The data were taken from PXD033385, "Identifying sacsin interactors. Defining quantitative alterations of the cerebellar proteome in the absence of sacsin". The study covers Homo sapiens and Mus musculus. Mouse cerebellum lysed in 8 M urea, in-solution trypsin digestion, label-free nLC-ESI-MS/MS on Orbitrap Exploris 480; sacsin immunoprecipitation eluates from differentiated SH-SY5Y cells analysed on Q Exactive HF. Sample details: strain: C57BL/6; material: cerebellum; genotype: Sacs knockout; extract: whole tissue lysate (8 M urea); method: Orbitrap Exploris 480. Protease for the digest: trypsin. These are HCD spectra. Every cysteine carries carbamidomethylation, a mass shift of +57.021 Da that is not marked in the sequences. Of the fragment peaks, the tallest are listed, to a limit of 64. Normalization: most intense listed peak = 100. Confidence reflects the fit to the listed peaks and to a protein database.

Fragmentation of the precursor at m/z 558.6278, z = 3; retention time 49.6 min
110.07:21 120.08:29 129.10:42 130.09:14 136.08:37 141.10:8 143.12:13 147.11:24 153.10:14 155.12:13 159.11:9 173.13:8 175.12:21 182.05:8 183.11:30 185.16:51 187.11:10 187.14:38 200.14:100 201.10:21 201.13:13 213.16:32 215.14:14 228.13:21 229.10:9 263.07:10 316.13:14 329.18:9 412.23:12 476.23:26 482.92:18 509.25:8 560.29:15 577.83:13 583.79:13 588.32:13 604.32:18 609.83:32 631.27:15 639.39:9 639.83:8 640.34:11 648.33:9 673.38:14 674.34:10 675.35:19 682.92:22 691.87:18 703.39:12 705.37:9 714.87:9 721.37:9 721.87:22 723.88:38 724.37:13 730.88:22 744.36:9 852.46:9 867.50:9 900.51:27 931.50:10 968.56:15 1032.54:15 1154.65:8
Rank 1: NLPMSVTDIVKPGM(ox)R, confident
Mods: oxidation on M14; Precursor mass error: -1.5 ppm; Intensity explained: 36%; Bond coverage: 9 of 14; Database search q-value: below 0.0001; Protein match: DnaJ homolog subfamily B member 4 (Dnajb4, Q9D832); Precursor neutral mass: 1672.862 Da
Peaks accounted for: 175.12: y1; 476.23: y4; 604.32: y5; 703.39: y6; 931.50: y8; 1032.54: y9; 609.83: y11 2+; 675.35: y12 2+; 723.88: y13 2+; 482.92: y13 3+; 228.13: b2; 412.23: y4-CH4SO; 639.39: y6-CH4SO; 867.50: y8-CH4SO; 1154.65: y11-CH4SO; 577.83: y11-CH4SO 2+; 691.87: y13-CH4SO 2+; 714.87: y13-H2O 2+; 200.14: a2; 316.13: internal-PMS